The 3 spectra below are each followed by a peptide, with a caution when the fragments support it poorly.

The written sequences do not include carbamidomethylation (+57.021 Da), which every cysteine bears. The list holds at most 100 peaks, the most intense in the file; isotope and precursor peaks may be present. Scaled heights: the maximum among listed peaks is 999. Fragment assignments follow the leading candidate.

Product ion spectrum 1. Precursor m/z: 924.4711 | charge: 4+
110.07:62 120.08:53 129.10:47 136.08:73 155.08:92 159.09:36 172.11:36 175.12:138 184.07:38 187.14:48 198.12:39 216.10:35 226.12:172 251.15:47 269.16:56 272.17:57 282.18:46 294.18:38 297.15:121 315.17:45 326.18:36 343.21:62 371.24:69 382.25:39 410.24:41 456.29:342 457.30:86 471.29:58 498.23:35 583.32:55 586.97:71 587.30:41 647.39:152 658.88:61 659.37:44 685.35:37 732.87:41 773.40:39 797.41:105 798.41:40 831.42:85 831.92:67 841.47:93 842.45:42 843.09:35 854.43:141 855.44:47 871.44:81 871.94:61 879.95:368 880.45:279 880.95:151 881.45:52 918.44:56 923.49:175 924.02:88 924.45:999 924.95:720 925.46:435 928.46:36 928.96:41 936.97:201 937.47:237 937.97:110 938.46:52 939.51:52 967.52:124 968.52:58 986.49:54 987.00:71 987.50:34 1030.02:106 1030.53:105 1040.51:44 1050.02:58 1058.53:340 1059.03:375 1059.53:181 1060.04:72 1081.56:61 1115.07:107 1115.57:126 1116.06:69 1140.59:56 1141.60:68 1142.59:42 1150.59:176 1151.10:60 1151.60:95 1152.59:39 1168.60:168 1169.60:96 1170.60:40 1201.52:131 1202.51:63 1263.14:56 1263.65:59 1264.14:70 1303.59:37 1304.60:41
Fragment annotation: y1+ +R 175.12, y3+ +PA 343.21, y3++ 172.11, y4+ +L 456.29, y6+ +ND 685.35, y7+ +R 841.47, y14++ 831.42, y15++ +P 879.95, y15+++ 586.97, y16++ +N 936.97, y17++ +V 986.49, y18++ +S 1030.02, y19++ +G 1058.53, y20++ +L 1115.07, y21++ +A 1150.59, y24++ +PGA 1263.14, y25+++ +S 871.44, b3+ +TIR 371.24, b5+ +PD 583.32, b7+ +VD 797.41, b8+ +G 854.43, b9+ +I 967.52, b11+ +GG 1081.56, b12+ +S 1168.60, b16++ 732.87, y3-NH3+ 326.18, y16-NH3++ 928.46, y19-NH3++ 1050.02, y21-H2O++ 1141.60, a2+ 187.14, a12+ 1140.59, int PG 155.08, int PQ-CO 198.12, int PQ 226.12, int LPA 282.18, int PGAA 297.15, int IGGS 315.17, int PGAAL 410.24, imm. F 120.08, imm. Y 136.08, y4+ 13C 457.30, y15+++ 13C 587.30, b7+ 13C 798.41, y14++ 13C 831.92, b8+ 13C 855.44, y15++ 13C 880.45, y15++ 13C2 880.95, y15++ 13C3 881.45, y16-NH3++ 13C 928.96, y16++ 13C 937.47, y16++ 13C2 937.97, b9+ 13C 968.52, y17++ 13C 987.00, y17++ 13C2 987.50, y18++ 13C 1030.53, y19++ 13C 1059.03, y19++ 13C2 1059.53, y19++ 13C3 1060.04, y20++ 13C 1115.57, y20++ 13C2 1116.06, b12+ 13C 1169.60, b12+ 13C2 1170.60
Best match: TIRPDVDGIGGSPGAALGSVNPPQGLYFDRNDLPAR isolated at M+2
ID confidence: 0.99
Modified residues: none
Share of listed intensity explained: 60%
From protein: 37S ribosomal protein YMR-31, mitochondrial (NCU08137, Q7S3Z3)
Residues: 74-109
Residues the ladder does not order: T1-R3, P4-D5, V6-D7, P13-A15, P23-D29, N31-D32, P34-A35

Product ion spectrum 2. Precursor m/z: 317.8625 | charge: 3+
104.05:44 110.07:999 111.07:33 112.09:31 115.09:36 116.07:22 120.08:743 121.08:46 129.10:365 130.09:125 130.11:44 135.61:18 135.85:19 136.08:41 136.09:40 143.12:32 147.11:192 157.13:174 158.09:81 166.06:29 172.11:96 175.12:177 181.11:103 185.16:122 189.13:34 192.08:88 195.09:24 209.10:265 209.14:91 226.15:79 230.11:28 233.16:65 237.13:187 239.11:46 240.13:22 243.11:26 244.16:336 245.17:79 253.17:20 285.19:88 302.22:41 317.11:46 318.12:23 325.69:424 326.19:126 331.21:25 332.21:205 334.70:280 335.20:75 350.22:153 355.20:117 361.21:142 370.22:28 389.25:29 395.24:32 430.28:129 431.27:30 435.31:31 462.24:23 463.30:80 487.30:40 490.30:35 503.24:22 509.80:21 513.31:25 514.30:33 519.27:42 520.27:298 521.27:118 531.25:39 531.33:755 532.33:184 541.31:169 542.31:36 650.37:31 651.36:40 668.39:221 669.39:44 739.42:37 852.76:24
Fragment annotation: y1+ +R[+14.0157] 189.13, y2+ +I 302.22, y3+ +Q 430.28, y4+ +T 531.33, y5+ +H 668.39, y5++ 334.70, y6+ +A 739.42, y6++ 370.22, b6+ 650.37, b6++ 325.69, y1-NH3+ 172.11, y2-NH3+ 285.19, y4-H2O+ 513.31, y4-NH3+ 514.30, y5-NH3+ 651.36, y6-H2O++ 361.21, a2+ 185.16, int AH-CO 181.11, int AH 209.10, int TQ 230.11, int HT 239.11, imm. H 110.07, imm. H 13C 111.07, b6++ 13C 326.19, y5++ 13C 335.20, y4+ 13C 532.33, y5+ 13C 669.39
Best match: VLAHTQIR[+14.0157]
ID confidence: 0.80
Also possible: anything else (0.20)

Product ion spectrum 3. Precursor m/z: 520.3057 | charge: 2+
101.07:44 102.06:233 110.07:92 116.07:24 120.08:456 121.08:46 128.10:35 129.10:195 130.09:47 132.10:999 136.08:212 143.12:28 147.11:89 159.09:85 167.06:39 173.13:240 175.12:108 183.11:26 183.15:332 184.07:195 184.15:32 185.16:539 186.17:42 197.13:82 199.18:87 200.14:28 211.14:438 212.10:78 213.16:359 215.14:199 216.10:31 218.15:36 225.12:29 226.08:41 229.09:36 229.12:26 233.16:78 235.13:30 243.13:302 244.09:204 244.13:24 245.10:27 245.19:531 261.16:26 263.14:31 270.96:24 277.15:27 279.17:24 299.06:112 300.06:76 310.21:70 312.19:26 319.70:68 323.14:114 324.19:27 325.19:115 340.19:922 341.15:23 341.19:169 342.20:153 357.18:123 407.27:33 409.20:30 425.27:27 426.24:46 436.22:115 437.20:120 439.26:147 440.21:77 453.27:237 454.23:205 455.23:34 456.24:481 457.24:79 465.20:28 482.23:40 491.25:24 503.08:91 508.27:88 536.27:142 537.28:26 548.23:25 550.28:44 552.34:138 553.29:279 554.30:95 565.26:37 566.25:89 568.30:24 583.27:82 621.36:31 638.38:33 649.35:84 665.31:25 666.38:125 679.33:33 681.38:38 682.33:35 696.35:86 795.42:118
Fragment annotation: y1+ +L 132.10, y2+ +L 245.19, b2+ +VI 213.16, b3+ +E 342.20, b4+ +N 456.24, b5+ +P 553.29, b6+ +L 666.38, b7+ +E 795.42, y6-NH3+ 681.38, b3-H2O+ 324.19, b5-NH3+ 536.27, b6-NH3+ 649.35, a2+ 185.16, int NPL 325.19, int PLE 340.19, int IEN 357.18, int PLEL 453.27, int IENP 454.23, imm. E 102.06, a2+ 13C 186.17, int PLE 13C 341.19, b4+ 13C 457.24, b5-NH3+ 13C 537.28, b5+ 13C 554.30
Best match: VIENPLELL
ID confidence: 0.99
Modified residues: none
Share of listed intensity explained: 49%
From protein: Dihydrolipoyllysine-residue acetyltransferase component of pyruvate dehydrogenase complex, mitochondrial (mrp-3, P20285)
Residues: 449-457
Residues the ladder does not order: V1-I2

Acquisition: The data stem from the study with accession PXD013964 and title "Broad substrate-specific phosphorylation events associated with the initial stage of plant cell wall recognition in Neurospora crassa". The sample analysed here came from Neurospora crassa. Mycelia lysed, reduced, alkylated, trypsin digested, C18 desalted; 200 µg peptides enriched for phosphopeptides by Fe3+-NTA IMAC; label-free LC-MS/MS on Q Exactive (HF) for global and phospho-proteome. Cleavage enzyme: trypsin.